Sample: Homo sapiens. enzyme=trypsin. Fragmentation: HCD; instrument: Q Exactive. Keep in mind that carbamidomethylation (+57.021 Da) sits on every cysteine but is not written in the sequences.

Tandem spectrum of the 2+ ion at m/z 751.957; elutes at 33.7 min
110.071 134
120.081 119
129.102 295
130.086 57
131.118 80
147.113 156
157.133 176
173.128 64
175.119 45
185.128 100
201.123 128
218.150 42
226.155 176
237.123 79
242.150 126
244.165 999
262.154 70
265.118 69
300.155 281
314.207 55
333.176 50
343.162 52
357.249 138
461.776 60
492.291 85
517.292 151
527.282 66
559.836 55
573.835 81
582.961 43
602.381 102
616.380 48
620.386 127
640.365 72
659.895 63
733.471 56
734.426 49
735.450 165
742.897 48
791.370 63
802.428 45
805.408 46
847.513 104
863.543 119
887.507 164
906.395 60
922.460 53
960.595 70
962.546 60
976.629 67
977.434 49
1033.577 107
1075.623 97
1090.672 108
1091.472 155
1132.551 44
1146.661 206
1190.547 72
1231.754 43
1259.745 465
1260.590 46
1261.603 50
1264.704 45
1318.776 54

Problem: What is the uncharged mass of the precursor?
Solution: Computed: 1501.899 Da. Method: (m/z − 1.00728) × 2.

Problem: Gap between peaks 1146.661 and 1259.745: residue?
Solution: The step is 113.084; leucine or isoleucine (L/I) has residue mass 113.084 and matches it.

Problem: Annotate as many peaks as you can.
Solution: y1 = 147.11; y2 = 244.17; y3 = 357.25; y6 = 735.45; y7 = 863.54; y8 = 976.63; y9 = 1090.67; y10^2 = 602.38; y11 = 1318.78; y11^2 = 659.90; b2 = 185.13; b3 = 300.16; b5 = 527.28; b6 = 640.37; b9 = 1033.58; b9^2 = 517.29; b10 = 1146.66; b10^2 = 573.84; b11 = 1259.75; y1-18 = 129.10; y1-17 = 130.09; y2-18 = 226.16; b8-18 = 887.51; a2 = 157.13; a11 = 1231.75; int QI = 242.15; int DLN = 343.16; int HQIL = 492.29; imm. H = 110.07

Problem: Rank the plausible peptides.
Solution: ALDLNLKHQILPK (very high)

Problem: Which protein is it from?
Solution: Cytochrome b-c1 complex subunit 7 (UQCRB, P14927), residues 66 to 78.

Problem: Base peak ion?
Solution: The m/z 244.165 peak is y2, meaning the last 2 residues (PK), charge 1+.

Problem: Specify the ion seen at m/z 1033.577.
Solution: m/z 1033.577: b9, the first 9 residues (ALDLNLKHQ), charge 1+.

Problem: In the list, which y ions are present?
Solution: y1, y2, y3, y6, y7, y8, y9, y10 and y11.